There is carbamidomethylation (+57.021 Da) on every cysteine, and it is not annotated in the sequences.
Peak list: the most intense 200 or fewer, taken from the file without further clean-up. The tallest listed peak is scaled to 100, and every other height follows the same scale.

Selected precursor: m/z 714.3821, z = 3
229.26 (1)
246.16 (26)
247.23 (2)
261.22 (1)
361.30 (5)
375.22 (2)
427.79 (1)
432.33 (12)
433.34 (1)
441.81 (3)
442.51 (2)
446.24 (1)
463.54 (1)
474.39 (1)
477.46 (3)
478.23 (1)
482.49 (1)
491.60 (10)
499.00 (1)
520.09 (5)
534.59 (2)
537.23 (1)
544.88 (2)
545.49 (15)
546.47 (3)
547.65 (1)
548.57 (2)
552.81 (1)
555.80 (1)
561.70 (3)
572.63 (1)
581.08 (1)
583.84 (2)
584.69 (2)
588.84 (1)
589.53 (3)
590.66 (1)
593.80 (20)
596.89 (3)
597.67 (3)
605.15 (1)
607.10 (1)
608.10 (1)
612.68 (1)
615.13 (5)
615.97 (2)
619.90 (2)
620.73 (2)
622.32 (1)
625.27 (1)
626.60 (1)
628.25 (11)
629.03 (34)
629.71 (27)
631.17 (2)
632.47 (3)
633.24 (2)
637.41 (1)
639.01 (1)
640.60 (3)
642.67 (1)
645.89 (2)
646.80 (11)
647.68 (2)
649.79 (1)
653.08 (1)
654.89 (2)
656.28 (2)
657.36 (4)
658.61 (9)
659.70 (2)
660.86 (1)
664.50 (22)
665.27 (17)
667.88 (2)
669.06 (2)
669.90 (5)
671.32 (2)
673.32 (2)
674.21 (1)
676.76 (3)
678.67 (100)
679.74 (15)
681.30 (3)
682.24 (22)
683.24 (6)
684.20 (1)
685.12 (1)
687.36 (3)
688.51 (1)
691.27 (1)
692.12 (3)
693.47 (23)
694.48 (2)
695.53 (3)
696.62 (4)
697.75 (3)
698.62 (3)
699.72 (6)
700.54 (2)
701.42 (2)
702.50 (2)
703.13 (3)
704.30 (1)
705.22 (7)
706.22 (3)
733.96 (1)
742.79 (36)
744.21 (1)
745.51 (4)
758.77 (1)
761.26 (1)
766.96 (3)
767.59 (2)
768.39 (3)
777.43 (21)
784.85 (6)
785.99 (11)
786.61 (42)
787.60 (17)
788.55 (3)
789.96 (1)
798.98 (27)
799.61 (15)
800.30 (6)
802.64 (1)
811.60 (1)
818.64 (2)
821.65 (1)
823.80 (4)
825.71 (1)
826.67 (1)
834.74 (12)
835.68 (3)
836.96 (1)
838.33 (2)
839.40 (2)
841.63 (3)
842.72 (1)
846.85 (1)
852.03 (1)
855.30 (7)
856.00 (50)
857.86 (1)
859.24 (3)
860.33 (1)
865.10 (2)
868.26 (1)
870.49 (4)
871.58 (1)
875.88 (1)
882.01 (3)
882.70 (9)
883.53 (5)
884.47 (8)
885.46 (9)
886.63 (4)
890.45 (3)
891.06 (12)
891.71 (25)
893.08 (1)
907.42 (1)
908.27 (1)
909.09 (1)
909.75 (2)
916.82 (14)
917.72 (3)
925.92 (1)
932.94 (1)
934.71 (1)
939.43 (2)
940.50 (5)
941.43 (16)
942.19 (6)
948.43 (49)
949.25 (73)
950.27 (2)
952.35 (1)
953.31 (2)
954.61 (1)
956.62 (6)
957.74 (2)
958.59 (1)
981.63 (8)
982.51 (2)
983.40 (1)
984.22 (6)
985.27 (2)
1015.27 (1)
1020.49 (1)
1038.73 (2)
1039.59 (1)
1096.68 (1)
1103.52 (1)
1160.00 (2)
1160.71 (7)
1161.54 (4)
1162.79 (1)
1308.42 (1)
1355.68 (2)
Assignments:
246.16 → y2 +AR
361.30 → y3 +D
432.33 → y4 +A
545.49 → y5 +L
658.61 → y6 +L
786.61 → y8 +AG
885.46 → y9 +V
956.62 → y10 +A
1160.71 → y12 +GM[Oxidation]
834.74 → y16(2+)
941.43 → y18(2+) +NV
375.22 → b3 +LFN
589.53 → b5 +VD
745.51 → b6 +R
981.63 → b8 +HV
491.60 → b8(2+)
629.03 → b11(2+) +GM[Oxidation]A
1355.68 → b12 +V
678.67 → b12(2+)
742.79 → b14(2+) +AG
798.98 → b15(2+) +L
891.06 → b17(2+) +LA
948.43 → b18(2+) +D
984.22 → b19(2+) +A
433.34 → y4 13C
546.47 → y5 13C
590.66 → b5 13C
659.70 → y6 13C
787.60 → y8 13C
886.63 → y9 13C
957.74 → y10 13C
982.51 → b8 13C
1161.54 → y12 13C
Putative IDs:
1. LFNVDRHVGM[Oxidation]AVAGLLADAR - 99%
Modified residues: oxidation on M10 | Molecular formula: C93H153N29O27S | Calculated mass: 2140.1211 Da | Share of listed intensity explained: 41% | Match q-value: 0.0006 | Species: Mus musculus | Order not shown by the fragments: L1-F2, H7-V8, G9-M10, A13-G14

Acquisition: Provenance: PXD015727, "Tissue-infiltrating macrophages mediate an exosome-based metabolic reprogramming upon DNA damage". Source species: Mus musculus. Sample conditions: run type: fraction series; material: bone marrow-derived macrophage conditioned medium; medium: serum-free medium; time: 24 hours culture; extract: SDS-PAGE gel slices, in-gel trypsin digest. Enzymatic digestion was performed using trypsin. Acquisition was done on LTQ Orbitrap. MS2 resolution: low (0.5 m/z tolerance).